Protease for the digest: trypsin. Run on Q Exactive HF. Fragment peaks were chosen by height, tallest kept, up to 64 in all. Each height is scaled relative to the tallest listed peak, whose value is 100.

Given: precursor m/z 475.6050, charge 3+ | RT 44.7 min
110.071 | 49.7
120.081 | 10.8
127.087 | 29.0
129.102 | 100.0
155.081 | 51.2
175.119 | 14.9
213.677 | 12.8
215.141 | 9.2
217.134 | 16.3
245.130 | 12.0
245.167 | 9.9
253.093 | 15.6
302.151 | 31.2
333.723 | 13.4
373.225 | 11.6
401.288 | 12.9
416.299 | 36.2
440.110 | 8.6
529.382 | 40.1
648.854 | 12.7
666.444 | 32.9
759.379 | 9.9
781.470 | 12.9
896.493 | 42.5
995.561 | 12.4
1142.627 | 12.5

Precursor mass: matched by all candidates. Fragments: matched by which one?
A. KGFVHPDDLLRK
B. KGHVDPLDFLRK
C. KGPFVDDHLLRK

Answer: C

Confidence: 0.99
Fragment ions: 129.102 -> y1-H2O; 155.081 -> GP internal; 110.071 -> immonium H; 896.493 -> y7; 529.382 -> y4; 416.299 -> y3; 666.444 -> y5; 302.151 -> GPF internal; 127.087 -> GP-CO internal; 217.134 -> PF-CO internal; 253.093 -> DH internal; 333.723 -> y5 2+; 781.470 -> y6; 648.854 -> y11 2+; 1142.627 -> y9; 995.561 -> y8; 245.130 -> PF internal; 120.081 -> immonium F; 759.379 -> b7